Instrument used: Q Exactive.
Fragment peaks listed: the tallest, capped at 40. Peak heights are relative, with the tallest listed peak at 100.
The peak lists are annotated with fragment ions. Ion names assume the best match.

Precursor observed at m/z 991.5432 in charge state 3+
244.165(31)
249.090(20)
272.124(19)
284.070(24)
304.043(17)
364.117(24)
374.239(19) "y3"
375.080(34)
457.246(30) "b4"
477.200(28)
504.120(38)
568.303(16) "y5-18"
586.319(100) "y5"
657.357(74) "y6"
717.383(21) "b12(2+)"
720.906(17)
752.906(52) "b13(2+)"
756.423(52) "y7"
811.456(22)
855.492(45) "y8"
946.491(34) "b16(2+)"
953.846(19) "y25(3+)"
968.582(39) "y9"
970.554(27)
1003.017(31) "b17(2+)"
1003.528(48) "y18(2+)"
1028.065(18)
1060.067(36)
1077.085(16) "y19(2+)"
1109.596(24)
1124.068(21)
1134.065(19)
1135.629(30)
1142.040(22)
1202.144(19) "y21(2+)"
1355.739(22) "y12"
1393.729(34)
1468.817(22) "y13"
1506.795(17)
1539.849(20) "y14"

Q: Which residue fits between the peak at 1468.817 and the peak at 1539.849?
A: The gap comes to 71.032. The residue that fits is alanine (A), residue mass 71.037.

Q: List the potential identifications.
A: {"IPM(+15.99)VLHLFDTLHALC(+57.02)NLLVVAPDNLK": 0.99}